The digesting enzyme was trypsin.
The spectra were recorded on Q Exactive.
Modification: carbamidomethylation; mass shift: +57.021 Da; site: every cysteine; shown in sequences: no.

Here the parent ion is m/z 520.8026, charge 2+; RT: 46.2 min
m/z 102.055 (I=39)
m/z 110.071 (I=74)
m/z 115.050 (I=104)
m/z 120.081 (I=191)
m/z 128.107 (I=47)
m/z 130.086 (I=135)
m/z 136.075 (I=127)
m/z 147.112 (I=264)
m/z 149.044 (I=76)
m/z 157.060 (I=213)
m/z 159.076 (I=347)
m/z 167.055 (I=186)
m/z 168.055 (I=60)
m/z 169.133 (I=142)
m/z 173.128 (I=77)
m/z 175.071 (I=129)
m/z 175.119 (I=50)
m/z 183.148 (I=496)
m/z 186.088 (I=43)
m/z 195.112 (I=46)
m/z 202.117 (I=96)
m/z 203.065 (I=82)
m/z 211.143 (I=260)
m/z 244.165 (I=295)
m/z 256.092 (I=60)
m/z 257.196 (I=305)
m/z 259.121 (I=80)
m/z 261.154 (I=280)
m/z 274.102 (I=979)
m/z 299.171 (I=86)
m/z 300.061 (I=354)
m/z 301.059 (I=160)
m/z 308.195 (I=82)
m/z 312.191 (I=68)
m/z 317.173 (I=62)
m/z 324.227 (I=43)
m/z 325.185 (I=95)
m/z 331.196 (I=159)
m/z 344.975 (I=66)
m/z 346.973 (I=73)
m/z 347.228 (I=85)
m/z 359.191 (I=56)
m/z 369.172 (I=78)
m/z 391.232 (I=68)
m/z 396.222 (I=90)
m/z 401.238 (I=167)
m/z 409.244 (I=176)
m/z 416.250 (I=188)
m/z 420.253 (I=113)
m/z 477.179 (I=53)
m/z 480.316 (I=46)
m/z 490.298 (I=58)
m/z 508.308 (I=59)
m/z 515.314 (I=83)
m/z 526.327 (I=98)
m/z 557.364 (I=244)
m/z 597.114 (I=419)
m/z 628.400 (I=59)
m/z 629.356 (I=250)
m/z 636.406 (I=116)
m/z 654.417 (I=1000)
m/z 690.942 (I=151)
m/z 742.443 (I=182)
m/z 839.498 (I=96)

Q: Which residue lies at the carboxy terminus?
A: K = lysine.

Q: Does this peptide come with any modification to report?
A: The answer is no.

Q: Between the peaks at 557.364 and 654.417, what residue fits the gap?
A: With a residue mass of 97.053, proline (P) matches the gap of 97.053.

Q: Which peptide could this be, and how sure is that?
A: TGDLPPLTVK [secure]

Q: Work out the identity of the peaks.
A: y1-NH3 130.09, y1 147.11, b2 159.08, b3-H2O 256.09, b3 274.10, internal LPP 308.20, internal PLT 312.19, y3 347.23, b4-H2O 369.17, internal PPLT 409.24, internal PPLTV 508.31, y5 557.36, y6-H2O 636.41, y6 654.42
Further peaks fit a co-eluting peptide: SDPLNALSPK [z=2] - b2 203.07, y2 244.17, y3 331.20, y5 515.31, y6 629.36, y7 742.44, y8 839.50